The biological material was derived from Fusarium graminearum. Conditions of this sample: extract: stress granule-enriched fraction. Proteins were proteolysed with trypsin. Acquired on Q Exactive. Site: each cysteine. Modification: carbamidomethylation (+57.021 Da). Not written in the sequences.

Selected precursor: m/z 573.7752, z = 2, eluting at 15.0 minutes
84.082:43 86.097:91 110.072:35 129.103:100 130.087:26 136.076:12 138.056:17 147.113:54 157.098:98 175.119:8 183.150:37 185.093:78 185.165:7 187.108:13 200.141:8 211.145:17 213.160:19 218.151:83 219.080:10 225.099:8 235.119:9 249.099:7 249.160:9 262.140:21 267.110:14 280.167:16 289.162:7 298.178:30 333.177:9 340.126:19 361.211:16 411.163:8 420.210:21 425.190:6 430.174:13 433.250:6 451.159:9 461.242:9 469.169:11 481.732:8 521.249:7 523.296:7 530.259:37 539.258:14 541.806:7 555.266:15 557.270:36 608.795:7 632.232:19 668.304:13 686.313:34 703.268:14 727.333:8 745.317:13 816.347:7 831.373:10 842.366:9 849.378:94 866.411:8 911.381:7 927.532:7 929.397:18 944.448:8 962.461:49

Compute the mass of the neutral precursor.
In daltons, 1145.536, from (m/z − 1.00728) × 2.

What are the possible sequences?
SPLYEHSDAK (firm, 99%)

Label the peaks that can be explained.
84.082 [immonium K-NH3] | 86.097 [immonium L/I] | 110.072 [immonium H] | 129.103 [y1-H2O] | 130.087 [y1-NH3] | 136.076 [immonium Y] | 147.113 [y1] | 157.098 [a2] | 183.150 [int PL-CO] | 185.093 [b2] | 200.141 [y2-H2O] | 211.145 [int PL] | 218.151 [y2] | 225.099 [int HS] | 249.099 [int EH-H2O] | 267.110 [int EH] | 280.167 [b3-H2O] | 298.178 [b3] | 333.177 [y3] | 340.126 [int HSD] | 411.163 [int HSDA] | 420.210 [y4] | 425.190 [y7++] | 430.174 [int YEH] | 461.242 [b4] | 469.169 [int EHSD] | 481.732 [y8++] | 530.259 [y9++] | 539.258 [y5-H2O] | 557.270 [y5] | 668.304 [y6-H2O] | 686.313 [y6] | 831.373 [y7-H2O] | 849.378 [y7] | 929.397 [b8] | 944.448 [y8-H2O] | 962.461 [y8]

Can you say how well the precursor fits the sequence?
A theoretical m/z of 573.7749 puts the error at +0.5 ppm.

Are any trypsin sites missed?
No, none.